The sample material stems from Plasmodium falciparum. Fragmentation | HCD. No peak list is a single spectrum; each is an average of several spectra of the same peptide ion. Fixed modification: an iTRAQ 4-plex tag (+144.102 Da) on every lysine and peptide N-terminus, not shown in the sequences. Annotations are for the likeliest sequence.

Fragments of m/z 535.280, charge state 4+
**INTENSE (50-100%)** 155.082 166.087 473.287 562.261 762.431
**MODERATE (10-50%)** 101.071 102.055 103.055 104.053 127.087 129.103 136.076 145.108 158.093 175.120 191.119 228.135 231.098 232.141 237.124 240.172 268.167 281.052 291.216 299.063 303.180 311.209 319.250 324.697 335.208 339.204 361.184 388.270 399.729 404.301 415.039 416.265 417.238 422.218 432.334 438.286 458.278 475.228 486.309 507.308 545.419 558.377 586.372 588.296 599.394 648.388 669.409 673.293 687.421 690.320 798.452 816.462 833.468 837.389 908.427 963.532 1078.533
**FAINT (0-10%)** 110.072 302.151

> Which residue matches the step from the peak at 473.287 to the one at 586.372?
The observed gap, 113.085, agrees with the residue mass of leucine or isoleucine (L/I), 113.084.

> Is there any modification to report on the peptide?
No modifications to list.

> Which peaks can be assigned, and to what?
175.120 [y1], 232.141 [y2], 361.184 [y3], 475.228 [y4], 562.261 [y5], 690.320 [y6], 837.389 [y7], 908.427 [y8], 1078.533 [y10], 588.296 [y11^2], 303.180 [b2], 416.265 [b3], 473.287 [b4], 586.372 [b5], 687.421 [b6], 816.462 [b7], 963.532 [b8], 158.093 [y1-NH3], 673.293 [y6-NH3], 669.409 [b6-H2O], 798.452 [b7-H2O], 388.270 [a3], 558.377 [a5], 268.167 [int PGL], 302.151 [int FPG], 339.204 [int PGLA], 101.071 [imm(Q)], 102.055 [imm(E)], 145.108 [tag ion]

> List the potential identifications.
1. ASLGLTEFPGLAFQSNEGR 99%

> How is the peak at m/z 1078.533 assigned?
Assignment for m/z 1078.533: y10, i.e. the last 10 residues (GLAFQSNEGR), charge 1+.

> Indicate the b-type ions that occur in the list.
b2, b3, b4, b5, b6, b7 and b8.

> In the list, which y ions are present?
y1, y2, y3, y4, y5, y6, y7, y8, y10 and y11.